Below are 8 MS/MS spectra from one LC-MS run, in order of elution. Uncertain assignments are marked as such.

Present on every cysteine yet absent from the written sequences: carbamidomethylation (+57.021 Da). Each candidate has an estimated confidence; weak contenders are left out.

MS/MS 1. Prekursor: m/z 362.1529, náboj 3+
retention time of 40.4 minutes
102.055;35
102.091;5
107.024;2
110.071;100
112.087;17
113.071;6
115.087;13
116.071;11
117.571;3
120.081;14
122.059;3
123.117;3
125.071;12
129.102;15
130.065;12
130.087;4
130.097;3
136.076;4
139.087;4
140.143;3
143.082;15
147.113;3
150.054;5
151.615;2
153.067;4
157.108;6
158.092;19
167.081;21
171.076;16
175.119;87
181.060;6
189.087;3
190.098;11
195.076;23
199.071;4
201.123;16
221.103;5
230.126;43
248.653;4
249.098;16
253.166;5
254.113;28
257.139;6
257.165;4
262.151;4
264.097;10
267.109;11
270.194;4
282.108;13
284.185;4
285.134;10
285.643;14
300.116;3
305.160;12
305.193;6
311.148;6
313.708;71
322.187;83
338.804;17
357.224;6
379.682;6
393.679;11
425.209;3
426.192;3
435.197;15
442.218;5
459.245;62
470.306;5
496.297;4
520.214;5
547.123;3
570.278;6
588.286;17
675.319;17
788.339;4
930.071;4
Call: VET(ph)SEHFR
Match confidence: very strong, 99%
Modified residues: phosphorylation on T3
Mass error: -1.6 ppm
Intensity explained: 57%
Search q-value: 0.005
Order not shown by the fragments: V1-T3
Fragment annotation:
102.06 immonium E
110.07 immonium H
112.09 immonium R-NH3
120.08 immonium F
157.11 y1-H2O
158.09 y1-NH3
175.12 y1
201.12 a2
230.13 y3++
249.10 internal-EH-H2O
257.14 internal-HF-CO
267.11 internal-EH
285.13 internal-HF
285.64 y4-H2O++
305.16 y2-NH3
322.19 y2
379.68 y6-H3PO4++
442.22 y3-NH3
459.25 y3
570.28 y4-H2O
588.29 y4
675.32 y5

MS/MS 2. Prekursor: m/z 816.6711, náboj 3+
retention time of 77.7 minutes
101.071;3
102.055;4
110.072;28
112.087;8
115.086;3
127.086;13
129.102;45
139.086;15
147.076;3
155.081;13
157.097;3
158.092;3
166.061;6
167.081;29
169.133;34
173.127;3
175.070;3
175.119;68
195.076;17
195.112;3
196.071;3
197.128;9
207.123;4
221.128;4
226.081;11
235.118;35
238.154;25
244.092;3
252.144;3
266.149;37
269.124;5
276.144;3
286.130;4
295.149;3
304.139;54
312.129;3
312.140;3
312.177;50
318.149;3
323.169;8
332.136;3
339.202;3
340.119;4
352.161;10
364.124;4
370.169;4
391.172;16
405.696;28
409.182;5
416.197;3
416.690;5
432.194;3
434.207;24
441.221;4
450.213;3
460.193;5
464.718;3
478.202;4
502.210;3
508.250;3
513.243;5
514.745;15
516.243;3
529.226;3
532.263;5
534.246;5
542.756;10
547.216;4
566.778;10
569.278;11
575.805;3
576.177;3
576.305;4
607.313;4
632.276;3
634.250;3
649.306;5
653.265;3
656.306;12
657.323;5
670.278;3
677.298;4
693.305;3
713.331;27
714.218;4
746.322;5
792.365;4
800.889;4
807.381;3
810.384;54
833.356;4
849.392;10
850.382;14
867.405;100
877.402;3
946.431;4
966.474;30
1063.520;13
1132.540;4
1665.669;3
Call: SSS(ph)PHSSPGNTVS(ph)PVGPGSQEHR
Match confidence: strong, 85%
Modified residues: phosphorylation on S3 and phosphorylation on S13
Mass error: +0.4 ppm
Intensity explained: 64%
Order not shown by the fragments: S3-H5, S6-S13
Fragment annotation:
101.07 immonium Q
102.06 immonium E
110.07 immonium H
112.09 immonium R-NH3
127.09 internal-PG-CO
129.10 internal-VG-CO
147.08 a2
155.08 internal-PG
157.10 internal-VG
158.09 y1-NH3
169.13 internal-PV-CO
175.07 b2
175.12 y1
197.13 internal-PV
207.12 internal-PH-CO
235.12 internal-PH
244.09 b3-H3PO4
269.12 internal-PGN
295.15 y2-NH3
312.13 internal-HSS
312.18 y2
364.12 internal-VS(ph)P
370.17 internal-PGNT
405.70 y7++
409.18 internal-PHSS
434.21 y8++
441.22 y3
478.20 b5-H3PO4
532.26 y10++
566.78 y11-H3PO4++
569.28 y4
576.18 b5
656.31 y5
713.33 y6
792.37 y7-H2O
800.89 y16-H3PO4++
810.38 y7
849.39 y8-H2O
850.38 y8-NH3
867.41 y8
966.47 y9
1063.52 y10
1132.54 y11-H3PO4

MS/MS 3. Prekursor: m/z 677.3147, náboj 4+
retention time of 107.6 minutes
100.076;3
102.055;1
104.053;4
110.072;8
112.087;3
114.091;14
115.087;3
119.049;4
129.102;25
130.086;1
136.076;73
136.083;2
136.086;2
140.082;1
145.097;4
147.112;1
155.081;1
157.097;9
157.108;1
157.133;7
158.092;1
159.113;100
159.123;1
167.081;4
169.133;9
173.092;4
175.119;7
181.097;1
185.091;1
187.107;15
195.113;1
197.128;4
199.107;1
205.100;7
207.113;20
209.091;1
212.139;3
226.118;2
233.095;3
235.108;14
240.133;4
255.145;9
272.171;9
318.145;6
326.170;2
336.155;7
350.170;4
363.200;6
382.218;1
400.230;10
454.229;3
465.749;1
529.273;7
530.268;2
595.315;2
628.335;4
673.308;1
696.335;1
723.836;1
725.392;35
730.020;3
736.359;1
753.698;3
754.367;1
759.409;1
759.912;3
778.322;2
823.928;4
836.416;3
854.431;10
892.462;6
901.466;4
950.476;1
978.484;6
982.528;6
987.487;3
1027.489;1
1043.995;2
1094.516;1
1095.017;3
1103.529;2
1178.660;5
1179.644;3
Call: SVYATMGDHENRS(ph)PVKEPVEQPR
Match confidence: very strong, 99%
Modified residues: phosphorylation on S13
Mass error: +1.0 ppm
Intensity explained: 76%
Order not shown by the fragments: S1-V2, A4-S13, P14-V15
Fragment annotation:
102.06 immonium E
104.05 immonium M
110.07 immonium H
112.09 immonium R-NH3
136.08 immonium Y
145.10 internal-AT-CO
155.08 internal-AT-H2O
157.11 y1-H2O
158.09 y1-NH3
159.11 a2
169.13 internal-PV-CO
173.09 internal-AT
175.12 y1
187.11 b2
197.13 internal-PV
205.10 internal-TM-CO
207.11 internal-YA-CO
226.12 internal-QP
233.10 internal-TM
235.11 internal-YA
255.15 y2-NH3
272.17 y2
318.15 internal-YAT-H2O
326.17 internal-EPV
336.16 internal-YAT
350.17 b3
363.20 y6++
382.22 y3-H2O
400.23 y3
454.23 internal-PVEQ
529.27 y4
628.34 y5
725.39 y6
759.41 y13-H3PO4++
823.93 y14-H3PO4++
854.43 y7
892.46 y15-H3PO4++
978.48 y17-H3PO4++
982.53 y8
1178.66 y10

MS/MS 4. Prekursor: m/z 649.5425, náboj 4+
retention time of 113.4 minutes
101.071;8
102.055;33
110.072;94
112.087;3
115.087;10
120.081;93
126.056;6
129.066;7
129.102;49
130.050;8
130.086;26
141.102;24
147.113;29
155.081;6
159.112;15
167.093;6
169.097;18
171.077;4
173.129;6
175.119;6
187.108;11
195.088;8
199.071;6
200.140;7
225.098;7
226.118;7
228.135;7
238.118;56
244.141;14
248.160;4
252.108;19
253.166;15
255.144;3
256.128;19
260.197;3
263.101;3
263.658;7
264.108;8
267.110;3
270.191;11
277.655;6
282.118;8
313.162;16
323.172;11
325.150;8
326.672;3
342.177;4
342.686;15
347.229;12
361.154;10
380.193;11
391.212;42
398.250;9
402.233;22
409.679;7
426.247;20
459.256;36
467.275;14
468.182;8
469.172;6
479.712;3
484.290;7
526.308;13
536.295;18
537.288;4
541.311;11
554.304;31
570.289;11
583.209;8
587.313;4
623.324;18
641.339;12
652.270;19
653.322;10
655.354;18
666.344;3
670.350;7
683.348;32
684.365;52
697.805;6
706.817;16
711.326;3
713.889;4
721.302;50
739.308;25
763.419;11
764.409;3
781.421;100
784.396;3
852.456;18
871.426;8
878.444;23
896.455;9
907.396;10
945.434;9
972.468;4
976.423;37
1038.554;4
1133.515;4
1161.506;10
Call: LRAGS(ph)SEFDSEHNLTSNEGHSLK
Match confidence: weak, 60%
Could also be: LRAGSS(ph)EFDSEHNLTSNEGHSLK, weak, 40%
The fragments leave the site open.
Fragment annotation under the best match:
102.06 immonium E
110.07 immonium H
112.09 immonium R-NH3
120.08 immonium F
129.10 y1-H2O
130.09 y1-NH3
147.11 y1
253.17 b2-NH3
260.20 y2
264.11 internal-GHS-H2O
270.19 b2
277.66 b6-H3PO4++
282.12 internal-GHS
326.67 y6-H2O++
342.18 b7-H3PO4++
347.23 y3
398.25 b4
467.28 b5-H3PO4
468.18 internal-SEHN
484.29 y4
541.31 y5
554.30 b6-H3PO4
653.32 y6-NH3
670.35 y6
683.35 b7-H3PO4
706.82 b13-H3PO4++
784.40 y7
871.43 y8
945.43 b9-H3PO4
972.47 y9
1161.51 b11-H3PO4

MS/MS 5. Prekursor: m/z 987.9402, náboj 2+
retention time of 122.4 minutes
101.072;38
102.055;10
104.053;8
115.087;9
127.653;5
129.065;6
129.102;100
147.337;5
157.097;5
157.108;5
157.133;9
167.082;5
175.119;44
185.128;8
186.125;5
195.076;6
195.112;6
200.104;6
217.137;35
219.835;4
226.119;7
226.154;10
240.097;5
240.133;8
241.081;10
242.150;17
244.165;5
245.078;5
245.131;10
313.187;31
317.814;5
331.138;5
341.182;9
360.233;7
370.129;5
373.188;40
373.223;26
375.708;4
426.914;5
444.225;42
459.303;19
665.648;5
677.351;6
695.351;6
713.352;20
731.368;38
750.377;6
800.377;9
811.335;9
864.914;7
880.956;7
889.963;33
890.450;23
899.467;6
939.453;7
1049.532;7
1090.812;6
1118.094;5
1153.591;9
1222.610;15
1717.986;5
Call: MLQAIS(ph)PKQS(ph)PSSSPTR
Match confidence: strong, 95%
Modified residues: phosphorylation on S6 and phosphorylation on S10
Mass error: -1.2 ppm
Intensity explained: 43%
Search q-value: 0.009
Order not shown by the fragments: M1-L2, I5-S10, P11-S14, P15-T16
Fragment annotation:
101.07 immonium Q
104.05 immonium M
157.11 y1-H2O
175.12 y1
217.14 a2
245.13 b2
313.19 internal-LQA
373.19 b3
373.22 y3
444.23 b4
713.35 y7-H2O
731.37 y7
800.38 y8-H3PO4
1153.59 y11-H3PO4

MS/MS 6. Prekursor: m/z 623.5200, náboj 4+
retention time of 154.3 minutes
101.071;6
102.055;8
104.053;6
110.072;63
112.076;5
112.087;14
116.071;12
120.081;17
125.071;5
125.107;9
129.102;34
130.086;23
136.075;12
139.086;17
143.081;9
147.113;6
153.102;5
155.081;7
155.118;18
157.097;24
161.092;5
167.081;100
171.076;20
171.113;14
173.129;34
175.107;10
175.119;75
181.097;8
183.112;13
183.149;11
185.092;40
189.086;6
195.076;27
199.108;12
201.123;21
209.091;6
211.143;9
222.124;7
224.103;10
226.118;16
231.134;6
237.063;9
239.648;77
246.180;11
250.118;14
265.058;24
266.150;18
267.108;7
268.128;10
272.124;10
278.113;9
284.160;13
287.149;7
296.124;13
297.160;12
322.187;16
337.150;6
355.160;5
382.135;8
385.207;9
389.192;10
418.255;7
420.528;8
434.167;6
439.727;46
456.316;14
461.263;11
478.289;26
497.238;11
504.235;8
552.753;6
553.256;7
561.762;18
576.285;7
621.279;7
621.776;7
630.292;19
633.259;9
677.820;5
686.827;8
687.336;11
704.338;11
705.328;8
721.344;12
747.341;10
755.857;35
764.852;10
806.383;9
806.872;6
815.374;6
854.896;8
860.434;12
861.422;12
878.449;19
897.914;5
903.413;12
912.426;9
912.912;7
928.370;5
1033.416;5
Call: LSTTPS(ph)PTSS(ph)LHEDGVEDFRR
Match confidence: weak, 50%
Could also be: LSTT(ph)PSPTSS(ph)LHEDGVEDFRR, very weak, 15%; LST(ph)TPSPTSS(ph)LHEDGVEDFRR, very weak, 10%; LS(ph)TTPSPTSS(ph)LHEDGVEDFRR, very weak, 5%
The fragments leave the site open.
Fragment annotation under the best match:
102.06 immonium E
110.07 immonium H
112.09 immonium R-NH3
120.08 immonium F
129.10 internal-GV-CO
157.10 internal-GV
161.09 internal-ST-CO
171.08 internal-ST-H2O
171.11 internal-TP-CO
173.13 a2
175.12 y1
181.10 internal-TP-H2O
183.11 b2-H2O
189.09 internal-ST
199.11 internal-TP
201.12 b2
231.13 y3-NH3++
237.06 internal-PS(ph)-CO
239.65 y3++
265.06 internal-PS(ph)
267.11 internal-HE
272.12 internal-DGV
284.16 b3-H2O
297.16 y4++
382.14 internal-HED
385.21 b4-H2O
420.53 y10+++
439.73 y7++
461.26 y3-NH3
478.29 y3
497.24 y8++
552.75 y9-H2O++
553.26 y9-NH3++
561.76 y9++
576.29 y4-NH3
621.28 y10-H2O++
621.78 y10-NH3++
630.29 y10++
677.82 y11-H2O++
686.83 y11++
704.34 y5-H2O
705.33 y5-NH3
721.34 y12-H3PO4++
764.85 y13-H3PO4++
815.37 y14-H3PO4++
860.43 y7-H2O
861.42 y7-NH3
878.45 y7

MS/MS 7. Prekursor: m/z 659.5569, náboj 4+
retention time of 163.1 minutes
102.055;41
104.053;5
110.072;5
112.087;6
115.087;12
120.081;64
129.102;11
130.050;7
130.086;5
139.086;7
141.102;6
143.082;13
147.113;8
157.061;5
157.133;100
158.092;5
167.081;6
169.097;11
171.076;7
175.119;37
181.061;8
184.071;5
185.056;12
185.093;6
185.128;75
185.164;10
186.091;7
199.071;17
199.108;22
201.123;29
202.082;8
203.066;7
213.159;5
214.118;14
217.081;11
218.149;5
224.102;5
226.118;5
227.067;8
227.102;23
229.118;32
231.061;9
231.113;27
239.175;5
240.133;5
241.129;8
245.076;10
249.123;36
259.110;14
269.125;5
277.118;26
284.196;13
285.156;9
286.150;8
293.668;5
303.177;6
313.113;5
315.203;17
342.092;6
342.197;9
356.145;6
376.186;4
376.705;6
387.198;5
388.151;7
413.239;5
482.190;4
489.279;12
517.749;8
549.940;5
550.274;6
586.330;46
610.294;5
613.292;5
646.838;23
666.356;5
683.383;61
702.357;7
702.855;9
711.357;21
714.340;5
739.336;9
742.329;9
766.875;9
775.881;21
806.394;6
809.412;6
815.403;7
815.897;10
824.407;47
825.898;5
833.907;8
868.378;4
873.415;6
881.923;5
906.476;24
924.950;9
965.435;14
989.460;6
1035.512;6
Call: ALVEFESNPEETREPGS(ph)PPSVQR
Match confidence: very strong, 99%
Modified residues: phosphorylation on S17
Mass error: +0.8 ppm
Intensity explained: 69%
Order not shown by the fragments: A1-L2, F5-S17, S20-V21
Fragment annotation:
102.06 immonium E
112.09 immonium R-NH3
120.08 immonium F
157.13 a2
158.09 y1-NH3
167.08 internal-PS-H2O
175.12 y1
184.07 internal-SN-H2O
185.09 internal-PS
185.13 b2
185.16 internal-LV-CO
199.07 internal-ES-H2O
199.11 internal-PE-CO
201.12 internal-VE-CO
202.08 internal-SN
213.16 internal-LV
217.08 internal-ES
227.10 internal-PE
229.12 internal-VE
249.12 internal-EF-CO
259.11 internal-EF-H2O
277.12 internal-EF
284.20 b3
285.16 y5-NH3++
286.15 y2-NH3
293.67 y5++
303.18 y2
342.20 y6++
356.15 internal-PEE
376.19 internal-VEF
376.71 y7-H3PO4++
387.20 internal-ETR
413.24 b4
489.28 y4
586.33 y5
613.29 internal-PEETR
646.84 y12-H3PO4++
666.36 y6-NH3
683.38 y6
711.36 y13-H3PO4++
775.88 y14-H3PO4++
824.41 y15-H3PO4++
906.48 y9-H3PO4
924.95 y17-H3PO4++
989.46 y18-H3PO4++
1035.51 y10-H3PO4

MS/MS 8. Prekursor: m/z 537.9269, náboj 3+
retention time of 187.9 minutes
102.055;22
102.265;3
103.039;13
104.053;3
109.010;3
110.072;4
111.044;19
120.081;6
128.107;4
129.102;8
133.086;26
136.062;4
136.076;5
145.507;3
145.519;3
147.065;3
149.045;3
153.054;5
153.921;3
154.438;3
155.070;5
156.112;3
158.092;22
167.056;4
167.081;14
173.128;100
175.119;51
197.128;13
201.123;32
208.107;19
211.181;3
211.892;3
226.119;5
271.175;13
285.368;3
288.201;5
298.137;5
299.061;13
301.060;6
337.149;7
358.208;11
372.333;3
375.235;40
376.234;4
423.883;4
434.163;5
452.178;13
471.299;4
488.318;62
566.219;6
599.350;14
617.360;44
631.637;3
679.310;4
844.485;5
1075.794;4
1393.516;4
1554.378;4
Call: SLSS(ph)PTDNLELSLR
Match confidence: moderate, 75%
Could also be: SLS(ph)SPTDNLELSLR, very weak, 20%; SLSSPT(ph)DNLELSLR, very weak, 5%
The fragments leave the site open.
Fragment annotation under the best match:
102.06 immonium E
158.09 y1-NH3
173.13 a2
175.12 y1
201.12 b2
271.18 y2-NH3
288.20 y2
358.21 y3-NH3
375.24 y3
488.32 y4
599.35 y5-H2O
617.36 y5
844.49 y7

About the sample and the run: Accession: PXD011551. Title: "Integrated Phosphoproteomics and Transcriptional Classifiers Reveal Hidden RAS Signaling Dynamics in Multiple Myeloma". This one is from Homo sapiens. Sample details: health: multiple myeloma; strain: MM.1S; extract: phosphopeptide enrichment (Fe3+-IMAC). Protein cleavage by trypsin. Tandem mass spectra were obtained on Q Exactive Plus by means of HCD fragmentation.